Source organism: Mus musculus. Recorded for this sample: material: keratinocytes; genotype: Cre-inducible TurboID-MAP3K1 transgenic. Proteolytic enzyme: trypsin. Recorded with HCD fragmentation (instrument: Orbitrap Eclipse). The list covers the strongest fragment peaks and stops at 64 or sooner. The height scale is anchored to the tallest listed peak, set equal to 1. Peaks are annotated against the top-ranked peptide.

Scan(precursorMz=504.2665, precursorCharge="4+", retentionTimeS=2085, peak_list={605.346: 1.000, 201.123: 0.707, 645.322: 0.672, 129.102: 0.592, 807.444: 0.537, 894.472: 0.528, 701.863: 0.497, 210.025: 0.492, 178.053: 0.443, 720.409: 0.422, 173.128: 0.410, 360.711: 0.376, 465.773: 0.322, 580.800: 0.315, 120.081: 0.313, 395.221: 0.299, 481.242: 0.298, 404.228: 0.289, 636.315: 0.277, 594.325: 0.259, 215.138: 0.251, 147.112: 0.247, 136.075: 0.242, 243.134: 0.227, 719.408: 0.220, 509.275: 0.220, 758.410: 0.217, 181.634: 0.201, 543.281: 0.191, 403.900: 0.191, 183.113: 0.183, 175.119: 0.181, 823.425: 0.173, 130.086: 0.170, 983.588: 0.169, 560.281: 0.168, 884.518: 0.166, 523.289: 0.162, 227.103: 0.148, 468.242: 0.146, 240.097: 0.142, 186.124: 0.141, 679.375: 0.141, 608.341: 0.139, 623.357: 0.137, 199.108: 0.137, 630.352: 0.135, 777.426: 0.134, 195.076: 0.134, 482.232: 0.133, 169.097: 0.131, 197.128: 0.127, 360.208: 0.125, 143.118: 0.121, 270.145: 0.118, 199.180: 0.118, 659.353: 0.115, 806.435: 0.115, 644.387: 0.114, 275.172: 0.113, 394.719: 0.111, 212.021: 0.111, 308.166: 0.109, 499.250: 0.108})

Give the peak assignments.
y10++ = 645.322, y1-H2O+ = 129.102, y11++ = 701.863, y7++ = 465.773, y9++ = 580.800, b4-H2O+ = 481.242, y10-H2O++ = 636.315, b5-H2O+ = 594.325, y1+ = 147.112, y12++ = 758.410, y1-NH3+ = 130.086, y8++ = 523.289, y11+++ = 468.242, b2-NH3+ = 240.097, b4-NH3+ = 482.232, y2+ = 275.172, b4+ = 499.250

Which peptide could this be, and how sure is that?
- QQLELLEDDKRELEQK 0.99

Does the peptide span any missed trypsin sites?
2, after K10 and R11.

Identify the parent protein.
Shootin-1 (Shtn1, Q8K2Q9), residues 308 to 323.